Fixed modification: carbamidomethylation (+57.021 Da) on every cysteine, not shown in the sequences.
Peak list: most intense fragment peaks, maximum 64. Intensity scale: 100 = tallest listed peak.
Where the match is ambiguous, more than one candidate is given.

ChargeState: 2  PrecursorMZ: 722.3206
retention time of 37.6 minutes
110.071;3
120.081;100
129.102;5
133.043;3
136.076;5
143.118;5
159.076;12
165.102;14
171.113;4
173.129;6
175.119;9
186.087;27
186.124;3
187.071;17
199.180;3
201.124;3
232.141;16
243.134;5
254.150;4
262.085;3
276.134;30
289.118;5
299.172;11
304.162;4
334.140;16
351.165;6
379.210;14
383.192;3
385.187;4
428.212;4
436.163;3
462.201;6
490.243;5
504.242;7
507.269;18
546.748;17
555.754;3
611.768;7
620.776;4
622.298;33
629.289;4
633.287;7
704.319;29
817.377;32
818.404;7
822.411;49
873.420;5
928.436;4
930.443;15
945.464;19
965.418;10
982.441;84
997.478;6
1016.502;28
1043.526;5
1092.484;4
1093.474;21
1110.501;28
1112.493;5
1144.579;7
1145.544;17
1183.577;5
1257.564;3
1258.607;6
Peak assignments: 120.081 imm(F) | 133.043 imm(C(cam)) | 159.076 a2 | 173.129 internal TV-CO | 175.119 y1 | 187.071 b2 | 201.124 internal TV | 232.141 y2 | 262.085 internal CT | 276.134 internal FQ | 334.140 b3 | 379.210 y3 | 436.163 internal FQC | 462.201 b4 | 490.243 y4-NH3 | 507.269 y4 | 546.748 y9-H2O²⁺ | 555.754 y9²⁺ | 620.776 y10-NH3²⁺ | 622.298 y5 | 629.289 y10²⁺ | 822.411 y7 | 965.418 y8-NH3 | 982.441 y8 | 1092.484 y9-H2O | 1093.474 y9-NH3 | 1110.501 y9 | 1257.564 y10
Plausible peptides:
  DAFQCTVDQFGR [firm]
PTMs: only the fixed ones; Elemental formula: C61H90N18O21S; Matched intensity: 62%; From protein: 15-hydroxyprostaglandin dehydrogenase [NAD(+)] (hpgd, A0A2U9BQ77); Organism: Scophthalmus maximus; Precursor neutral mass: 1442.627 Da
Further peaks fit a co-eluting peptide: ANLEAQIAEAEER, 2+, precursor 722.36. Ions: 186.087 b2 | 299.172 b3 | 304.162 y2 | 428.212 b4 | 504.242 y4 | 633.287 y5 | 704.319 y6 | 945.464 y8 | 1016.502 y9 | 1145.544 y10

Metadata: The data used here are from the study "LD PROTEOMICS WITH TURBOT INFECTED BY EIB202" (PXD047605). Organism: Scophthalmus maximus. The sample: material: liver lipid droplets; time: 48 hours post-injection; treatment: PBS injection (control). The proteins had been digested by trypsin. The fragmentation method was HCD, and the measurements were made on Q Exactive HF.